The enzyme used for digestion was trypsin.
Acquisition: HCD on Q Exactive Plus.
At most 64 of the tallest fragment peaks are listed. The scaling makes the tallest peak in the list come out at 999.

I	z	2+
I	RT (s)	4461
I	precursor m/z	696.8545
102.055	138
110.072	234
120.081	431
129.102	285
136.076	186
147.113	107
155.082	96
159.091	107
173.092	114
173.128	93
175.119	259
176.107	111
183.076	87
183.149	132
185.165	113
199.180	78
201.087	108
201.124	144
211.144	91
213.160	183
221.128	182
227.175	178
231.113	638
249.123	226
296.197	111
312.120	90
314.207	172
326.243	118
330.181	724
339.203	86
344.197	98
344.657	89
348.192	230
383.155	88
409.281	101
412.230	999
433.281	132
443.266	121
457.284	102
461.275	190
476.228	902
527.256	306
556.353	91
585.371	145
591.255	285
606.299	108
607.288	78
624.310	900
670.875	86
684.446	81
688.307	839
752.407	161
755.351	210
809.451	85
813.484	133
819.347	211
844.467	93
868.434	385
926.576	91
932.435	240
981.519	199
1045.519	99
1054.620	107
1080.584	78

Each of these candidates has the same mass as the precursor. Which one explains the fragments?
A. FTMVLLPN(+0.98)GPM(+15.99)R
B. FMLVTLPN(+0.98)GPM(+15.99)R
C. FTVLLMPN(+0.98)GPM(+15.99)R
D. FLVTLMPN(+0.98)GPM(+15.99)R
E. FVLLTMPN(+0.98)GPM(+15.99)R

Answer: C

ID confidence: confident
Peak assignments: 120.08 immonium F | 155.08 int GP | 173.13 int TV-CO | 175.12 y1 | 185.17 int VL-CO | 199.18 int LL-CO | 201.12 int TV | 213.16 int VL | 221.13 a2 | 227.18 int LL | 231.11 b2-H2O | 249.12 b2 | 296.20 int TVL-H2O | 314.21 int TVL | 326.24 int VLL | 330.18 b3-H2O | 344.66 y6++ | 348.19 b3 | 412.23 y4-CH4SO | 433.28 a4 | 443.27 b4-H2O | 457.28 int VLLM | 461.28 b4 | 476.23 y4 | 527.26 y5-CH4SO | 556.35 b5-H2O | 591.26 y5 | 624.31 y6-CH4SO | 688.31 y6 | 755.35 y7-CH4SO | 819.35 y7 | 868.43 y8-CH4SO | 932.44 y8 | 981.52 y9-CH4SO | 1045.52 y9 | 1080.58 y10-CH4SO